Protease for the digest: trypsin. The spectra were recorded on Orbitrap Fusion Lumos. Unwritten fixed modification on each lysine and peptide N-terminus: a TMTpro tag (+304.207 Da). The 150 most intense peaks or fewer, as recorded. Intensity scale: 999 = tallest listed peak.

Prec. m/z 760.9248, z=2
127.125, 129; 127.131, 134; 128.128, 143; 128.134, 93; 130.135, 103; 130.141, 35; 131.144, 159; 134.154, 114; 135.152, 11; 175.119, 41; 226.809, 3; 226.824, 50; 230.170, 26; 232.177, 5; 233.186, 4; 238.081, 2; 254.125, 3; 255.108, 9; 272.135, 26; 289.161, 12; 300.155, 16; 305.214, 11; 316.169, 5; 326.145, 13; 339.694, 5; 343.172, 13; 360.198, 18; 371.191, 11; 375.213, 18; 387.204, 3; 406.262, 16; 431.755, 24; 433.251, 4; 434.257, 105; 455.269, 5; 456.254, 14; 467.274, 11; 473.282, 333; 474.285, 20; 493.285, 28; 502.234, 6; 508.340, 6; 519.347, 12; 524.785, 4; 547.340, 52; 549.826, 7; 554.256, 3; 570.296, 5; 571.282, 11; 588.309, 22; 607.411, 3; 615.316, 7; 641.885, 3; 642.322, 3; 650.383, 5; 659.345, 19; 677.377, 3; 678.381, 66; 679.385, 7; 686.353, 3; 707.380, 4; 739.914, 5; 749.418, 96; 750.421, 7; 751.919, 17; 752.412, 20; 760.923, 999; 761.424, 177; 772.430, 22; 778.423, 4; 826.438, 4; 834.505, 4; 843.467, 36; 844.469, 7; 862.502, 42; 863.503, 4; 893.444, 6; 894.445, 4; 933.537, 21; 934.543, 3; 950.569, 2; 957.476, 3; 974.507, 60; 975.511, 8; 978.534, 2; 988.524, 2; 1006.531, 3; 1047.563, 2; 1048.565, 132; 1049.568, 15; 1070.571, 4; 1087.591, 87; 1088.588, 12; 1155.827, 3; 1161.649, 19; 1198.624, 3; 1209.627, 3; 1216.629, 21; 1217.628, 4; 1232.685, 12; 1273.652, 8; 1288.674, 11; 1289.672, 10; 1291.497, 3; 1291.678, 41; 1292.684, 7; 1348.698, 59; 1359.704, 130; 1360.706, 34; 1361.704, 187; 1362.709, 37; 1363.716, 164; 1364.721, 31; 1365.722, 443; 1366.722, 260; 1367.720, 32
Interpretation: EIMALADLANR
Confidence: very strong, 99%
PTMs: only the fixed ones
Molecular formula: C59[13C]7H114N16[15N]2O20S
Calculated monoisotopic mass: 1519.8353 Da
Measured neutral mass: 1519.835 Da
Order taken from the database: none
Assigned peaks:
tag reporter 127.125
tag reporter 127.131
tag reporter 128.128
tag reporter 128.134
tag reporter 130.135
tag reporter 130.141
tag reporter 131.144
tag reporter 134.154
tag reporter 135.152
y1 175.119
y2-NH3 272.135
y2 289.161
internal LAD 300.155
whole tag 305.214
internal IMA 316.169
y3-NH3 343.172
y3 360.198
internal ALAD 371.191
internal MALA 387.204
a1 406.262
b1 434.257
y4-H2O 455.269
y4-NH3 456.254
y4 473.282
y4+i 474.285
a2 519.347
b2 547.340
y5-H2O 570.296
y5-NH3 571.282
y5 588.309
y6-NH3 642.322
a3 650.383
y6 659.345
b3 678.381
b3+i 679.385
b4 749.418
b4+i 750.421
parent-H2O(2+) 751.919
parent-NH3(2+) 752.412
parent(2+) 760.923
parent(2+)+i 761.424
y7 772.430
y8-NH3 826.438
a5 834.505
y8 843.467
y8+i 844.469
b5 862.502
b5+i 863.503
b6 933.537
b6+i 934.543
y9-NH3 957.476
y9 974.507
y9+i 975.511
b7 1048.565
b7+i 1049.568
y10-NH3 1070.571
y10 1087.591
y10+i 1088.588
b8 1161.649
b9 1232.685